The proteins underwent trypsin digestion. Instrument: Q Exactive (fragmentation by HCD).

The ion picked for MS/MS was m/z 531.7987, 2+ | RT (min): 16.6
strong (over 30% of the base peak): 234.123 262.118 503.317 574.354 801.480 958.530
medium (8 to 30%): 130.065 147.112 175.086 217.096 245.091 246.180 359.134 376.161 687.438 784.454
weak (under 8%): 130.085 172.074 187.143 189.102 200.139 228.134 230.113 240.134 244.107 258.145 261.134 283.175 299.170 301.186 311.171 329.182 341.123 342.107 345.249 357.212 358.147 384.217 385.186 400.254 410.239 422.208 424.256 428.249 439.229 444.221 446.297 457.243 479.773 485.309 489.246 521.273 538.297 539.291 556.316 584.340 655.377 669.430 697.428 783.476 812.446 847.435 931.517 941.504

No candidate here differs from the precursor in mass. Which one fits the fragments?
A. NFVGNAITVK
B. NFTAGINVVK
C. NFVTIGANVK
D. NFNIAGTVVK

D - NFNIAGTVVK. Count of matched b and y ions: 4 for A, 5 for B, 5 for C and 11 for D.

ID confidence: 0.99
Annotated peaks: 130.085 -> y1-NH3; 147.112 -> y1; 200.139 -> int NI-CO; 228.134 -> int NI; 230.113 -> int AGT; 234.123 -> a2; 240.134 -> int GTV-H2O; 244.107 -> b2-H2O; 245.091 -> b2-NH3; 246.180 -> y2; 258.145 -> int GTV; 262.118 -> b2; 299.170 -> int NIA; 329.182 -> int AGTV; 345.249 -> y3; 357.212 -> int GTVV; 358.147 -> b3-H2O; 359.134 -> b3-NH3; 376.161 -> b3; 446.297 -> y4; 485.309 -> y5-H2O; 489.246 -> b4; 503.317 -> y5; 574.354 -> y6; 669.430 -> y7-H2O; 687.438 -> y7; 783.476 -> y8-H2O; 784.454 -> y8-NH3; 801.480 -> y8; 931.517 -> y9-NH3